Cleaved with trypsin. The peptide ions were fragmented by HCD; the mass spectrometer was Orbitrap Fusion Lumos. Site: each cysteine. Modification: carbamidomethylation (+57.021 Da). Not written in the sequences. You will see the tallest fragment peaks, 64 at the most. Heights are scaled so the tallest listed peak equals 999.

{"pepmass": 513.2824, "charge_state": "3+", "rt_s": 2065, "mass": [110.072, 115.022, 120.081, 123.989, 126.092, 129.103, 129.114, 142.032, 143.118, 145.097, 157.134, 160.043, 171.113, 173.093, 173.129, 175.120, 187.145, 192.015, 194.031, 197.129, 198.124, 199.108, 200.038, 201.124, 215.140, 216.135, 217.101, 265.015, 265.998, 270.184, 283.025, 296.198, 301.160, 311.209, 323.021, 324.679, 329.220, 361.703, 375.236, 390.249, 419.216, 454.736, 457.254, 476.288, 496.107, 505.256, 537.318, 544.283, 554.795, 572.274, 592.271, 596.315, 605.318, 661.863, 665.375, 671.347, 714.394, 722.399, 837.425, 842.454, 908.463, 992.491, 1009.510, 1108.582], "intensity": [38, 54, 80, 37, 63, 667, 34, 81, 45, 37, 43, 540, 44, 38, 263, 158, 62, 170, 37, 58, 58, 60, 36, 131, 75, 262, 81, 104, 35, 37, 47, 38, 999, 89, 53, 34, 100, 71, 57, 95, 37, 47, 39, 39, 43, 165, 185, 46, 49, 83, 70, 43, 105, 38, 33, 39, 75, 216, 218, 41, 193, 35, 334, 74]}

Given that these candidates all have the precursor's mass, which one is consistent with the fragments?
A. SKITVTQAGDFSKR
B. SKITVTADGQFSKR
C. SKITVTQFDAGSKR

Select B (SKITVTADGQFSKR). Number of matched b and y ions: 13 for A, 18 for B and 12 for C.

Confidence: very high
Explained peaks: 120.081 [imm(F)]; 129.114 [imm(R)]; 175.120 [y1]; 198.124 [b2-H2O]; 199.108 [b2-NH3]; 216.135 [b2]; 311.209 [b3-H2O]; 324.679 [y5-NH3(2+)]; 329.220 [b3]; 361.703 [y6(2+)]; 390.249 [y3]; 419.216 [y7(2+)]; 454.736 [y8(2+)]; 505.256 [y9(2+)]; 537.318 [y4]; 554.795 [y10(2+)]; 596.315 [y11-H2O(2+)]; 605.318 [y11(2+)]; 661.863 [y12(2+)]; 665.375 [y5]; 722.399 [y6]; 837.425 [y7]; 908.463 [y8]; 992.491 [y9-NH3]; 1009.510 [y9]; 1108.582 [y10]